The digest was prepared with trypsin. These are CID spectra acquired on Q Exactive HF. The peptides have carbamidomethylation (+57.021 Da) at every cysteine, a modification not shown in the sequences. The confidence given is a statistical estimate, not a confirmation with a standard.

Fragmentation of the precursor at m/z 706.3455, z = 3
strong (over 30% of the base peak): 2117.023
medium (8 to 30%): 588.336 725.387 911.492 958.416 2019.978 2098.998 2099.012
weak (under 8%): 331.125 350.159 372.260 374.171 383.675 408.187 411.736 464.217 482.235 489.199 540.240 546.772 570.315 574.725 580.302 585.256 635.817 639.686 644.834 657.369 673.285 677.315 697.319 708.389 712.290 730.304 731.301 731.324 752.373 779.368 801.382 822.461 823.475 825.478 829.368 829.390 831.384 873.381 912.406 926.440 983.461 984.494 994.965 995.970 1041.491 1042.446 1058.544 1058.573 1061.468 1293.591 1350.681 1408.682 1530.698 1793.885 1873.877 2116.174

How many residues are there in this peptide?
Residues: 19.

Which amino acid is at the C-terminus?
Lysine, K.

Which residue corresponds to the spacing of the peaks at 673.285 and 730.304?
The separation is 57.019, consistent with glycine (G) at residue mass 57.021.

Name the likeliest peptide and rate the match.
PPEFDSGVETFSVHTDKPK
Match probability: 0.99

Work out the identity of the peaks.
372.26 y3 +KPK; 588.34 y5 +TD; 725.39 y6 +H; 911.49 y8 +SV; 1058.57 y9 +F; 580.30 y10++ +T; 644.83 y11++ +E; 1793.89 y16; 2019.98 y18 +PE; 673.29 b6; 730.30 b7 +G; 829.37 b8 +V; 958.42 b9 +E; 873.38 b16++; 1873.88 b17 +K; 570.32 y5-H2O; 635.82 y11-H2O++; 712.29 b7-H2O; 801.38 a8; 2117.02 p; 374.17 internal PEF; 482.24 internal HTDK; 489.20 internal PEFD

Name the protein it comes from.
Tight junction protein 1 (Tjp1, P39447), residues 1580 to 1598.

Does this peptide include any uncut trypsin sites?
Missed sites: 0.

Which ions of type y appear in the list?
y3, y5, y6, y8, y9, y10, y11, y16 and y18.

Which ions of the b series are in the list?
b6, b7, b8, b9, b16 and b17.